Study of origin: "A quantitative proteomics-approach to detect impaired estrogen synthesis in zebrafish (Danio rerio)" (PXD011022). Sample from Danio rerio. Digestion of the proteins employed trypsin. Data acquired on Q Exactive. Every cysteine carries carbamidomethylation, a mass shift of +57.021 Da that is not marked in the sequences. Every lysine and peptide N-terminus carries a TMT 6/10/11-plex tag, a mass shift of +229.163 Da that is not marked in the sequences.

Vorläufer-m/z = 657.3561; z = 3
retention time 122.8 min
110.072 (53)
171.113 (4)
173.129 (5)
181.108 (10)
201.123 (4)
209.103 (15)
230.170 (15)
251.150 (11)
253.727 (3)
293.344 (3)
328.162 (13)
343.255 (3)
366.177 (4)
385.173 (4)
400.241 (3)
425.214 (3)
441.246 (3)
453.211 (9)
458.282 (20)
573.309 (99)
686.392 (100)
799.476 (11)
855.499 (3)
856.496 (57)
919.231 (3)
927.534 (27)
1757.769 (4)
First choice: IDDLLGALSSLSDLHAT [very strong]
PTMs: only the fixed ones; Bond coverage: 9 of 16; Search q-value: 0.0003; Precursor neutral mass: 1969.046 Da; Cleavage: one end was not made by the enzyme; Residues whose order the peaks leave open: L8-D13, H15-T17
Fragment annotation: 686.392 is b4 | 573.309 is b3 | 856.496 is b6 | 110.072 is immonium H | 927.534 is b7 | 458.282 is b2 | 209.103 is internal HA | 230.170 is cleaved tag | 328.162 is y3 | 799.476 is b5 | 251.150 is internal LH | 181.108 is internal HA-CO | 453.211 is internal SDLH | 173.129 is internal LS-CO | 366.177 is internal DLH | 171.113 is internal LG | 201.123 is internal LS | 343.255 is b1 | 441.246 is y4